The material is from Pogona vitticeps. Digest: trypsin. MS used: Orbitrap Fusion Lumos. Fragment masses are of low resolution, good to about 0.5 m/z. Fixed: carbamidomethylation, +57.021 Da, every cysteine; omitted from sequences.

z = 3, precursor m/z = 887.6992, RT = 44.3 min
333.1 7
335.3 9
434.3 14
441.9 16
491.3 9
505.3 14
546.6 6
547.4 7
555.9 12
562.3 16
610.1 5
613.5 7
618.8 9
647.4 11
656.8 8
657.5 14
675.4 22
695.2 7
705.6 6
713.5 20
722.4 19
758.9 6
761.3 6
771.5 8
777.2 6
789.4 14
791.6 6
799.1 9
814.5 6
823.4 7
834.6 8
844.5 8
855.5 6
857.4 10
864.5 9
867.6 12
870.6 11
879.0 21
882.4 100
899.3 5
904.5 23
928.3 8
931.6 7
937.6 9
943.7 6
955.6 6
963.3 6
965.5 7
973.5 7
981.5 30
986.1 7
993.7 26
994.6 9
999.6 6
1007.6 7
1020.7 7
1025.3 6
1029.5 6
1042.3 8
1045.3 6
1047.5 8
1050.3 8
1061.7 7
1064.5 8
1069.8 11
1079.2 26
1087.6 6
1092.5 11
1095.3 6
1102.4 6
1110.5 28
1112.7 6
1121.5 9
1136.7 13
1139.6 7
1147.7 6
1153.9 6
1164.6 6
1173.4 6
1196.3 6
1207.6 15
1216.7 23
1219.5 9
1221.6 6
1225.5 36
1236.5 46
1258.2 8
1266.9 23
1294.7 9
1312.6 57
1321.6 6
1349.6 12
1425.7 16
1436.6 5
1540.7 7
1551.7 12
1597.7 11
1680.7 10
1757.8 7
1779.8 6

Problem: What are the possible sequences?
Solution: KTCDGINDCGDLSDEVCCKVCR (99%)

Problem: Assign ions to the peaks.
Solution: 335.3 = y2+; 434.3 = y3+; 441.9 = y6++; 491.3 = y7++; 505.3 = b4+; 555.9 = y8++; 562.3 = y4+ or b5+; 613.5 = y9++; 618.8 = b11++; 647.4 = a6+; 675.4 = b6+; 713.5 = y11++; 722.4 = y5+; 789.4 = b7+; 870.6 = y14-H2O++; 882.4 = y6+; 904.5 = b8+; 981.5 = y7+; 1047.5 = b9-NH3+; 1050.3 = y17++ or b18++; 1064.5 = b9+; 1079.2 = y18++; 1092.5 = y8-H2O+; 1110.5 = y8+; 1121.5 = b10+; 1136.7 = y19++; 1207.6 = y20-H2O++ or y9-H2O+; 1216.7 = y20++; 1219.5 = b11-NH3+; 1225.5 = y9+; 1236.5 = b11+; 1258.2 = y21-H2O++; 1266.9 = y21++; 1294.7 = y10-H2O+; 1312.6 = y10+; 1349.6 = b12+; 1425.7 = y11+; 1436.6 = b13+; 1540.7 = y12+; 1551.7 = b14+; 1597.7 = y13+; 1680.7 = b15+; 1757.8 = y14+; 1779.8 = b16+

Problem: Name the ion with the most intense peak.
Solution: The peak at m/z 882.4 is the ion y6+, which here means the last 6 residues (CCKVCR), charge 1+.

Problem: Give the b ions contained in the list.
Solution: b4, b6, b7, b8, b9, b10, b11, b12, b13, b14, b15 and b16.

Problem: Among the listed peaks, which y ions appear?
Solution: y2, y3, y5, y6, y7, y8, y9, y10, y11, y12, y13, y14, y18, y19, y20 and y21.